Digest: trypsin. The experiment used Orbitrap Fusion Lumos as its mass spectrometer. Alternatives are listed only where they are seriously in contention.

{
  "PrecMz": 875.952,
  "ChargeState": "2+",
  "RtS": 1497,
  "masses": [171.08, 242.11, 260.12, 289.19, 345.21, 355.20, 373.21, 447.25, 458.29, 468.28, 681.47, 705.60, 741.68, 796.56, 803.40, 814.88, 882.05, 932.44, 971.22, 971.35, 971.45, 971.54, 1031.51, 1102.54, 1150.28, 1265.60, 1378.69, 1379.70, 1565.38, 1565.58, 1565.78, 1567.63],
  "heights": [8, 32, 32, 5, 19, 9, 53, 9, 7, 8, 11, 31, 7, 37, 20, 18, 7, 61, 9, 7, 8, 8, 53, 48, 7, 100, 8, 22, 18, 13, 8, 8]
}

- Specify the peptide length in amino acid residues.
  17 residues long.

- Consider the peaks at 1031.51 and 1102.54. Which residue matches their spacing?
  Between the peaks lies a gap of 71.03, matching alanine (A), for which the residue mass is 71.04.

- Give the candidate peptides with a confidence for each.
  STALIYAVENNQSAAAK (confidence 0.99)

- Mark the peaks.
  289.19 (y3) | 447.25 (y5) | 803.40 (y8) | 932.44 (y9) | 1031.51 (y10) | 1102.54 (y11) | 1265.60 (y12) | 1378.69 (y13) | 260.12 (b3) | 373.21 (b4) | 171.08 (b2-H2O) | 242.11 (b3-H2O) | 355.20 (b4-H2O) | 468.28 (b5-H2O) | 345.21 (a4)